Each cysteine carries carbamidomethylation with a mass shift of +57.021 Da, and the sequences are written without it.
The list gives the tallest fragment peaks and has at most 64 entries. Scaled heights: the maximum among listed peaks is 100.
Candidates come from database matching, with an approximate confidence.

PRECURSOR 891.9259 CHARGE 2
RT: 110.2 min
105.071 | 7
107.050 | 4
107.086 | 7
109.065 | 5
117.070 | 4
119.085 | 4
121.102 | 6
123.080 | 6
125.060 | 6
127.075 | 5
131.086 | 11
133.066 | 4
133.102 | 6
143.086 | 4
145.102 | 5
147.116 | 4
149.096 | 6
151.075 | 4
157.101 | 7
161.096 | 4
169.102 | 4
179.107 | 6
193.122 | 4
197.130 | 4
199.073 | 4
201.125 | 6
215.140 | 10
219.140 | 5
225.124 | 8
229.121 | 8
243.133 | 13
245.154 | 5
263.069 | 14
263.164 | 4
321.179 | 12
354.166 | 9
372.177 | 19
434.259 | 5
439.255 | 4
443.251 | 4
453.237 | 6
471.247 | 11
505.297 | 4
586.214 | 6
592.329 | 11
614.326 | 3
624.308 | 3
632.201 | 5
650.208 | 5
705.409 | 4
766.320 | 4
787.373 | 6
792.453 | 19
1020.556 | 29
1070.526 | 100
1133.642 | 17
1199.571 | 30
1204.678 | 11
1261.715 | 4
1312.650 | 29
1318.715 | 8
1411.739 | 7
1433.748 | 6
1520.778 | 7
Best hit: M[Oxidation]DSDGGAIEVSLSAISSK (confidence 99%)
Precursor mass error: +1.1 ppm | Share of listed intensity explained: 28% | Neutral mass: 1781.837 Da | Order not fixed by the main ion series: M1-D2, E9-V10, S16-K18
Interpreted peaks:
y10	1020.556
y8	792.453
y11	1133.642
b2	263.069
y3	321.179
y6	592.329
y12	1204.678
y14	1318.715
y16	1520.778
b7-CH4SO	586.214
y15	1433.748
y4	434.259
b7	650.208
b7-H2O	632.201
y7	705.409
y5	505.297
b2-CH4SO	199.073

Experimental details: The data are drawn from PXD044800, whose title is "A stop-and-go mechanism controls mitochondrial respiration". Source organism: Saccharomyces cerevisiae. Recorded for this sample: material: mitochondria. Cleaved with trypsin. The measurements were made on Orbitrap Exploris 480.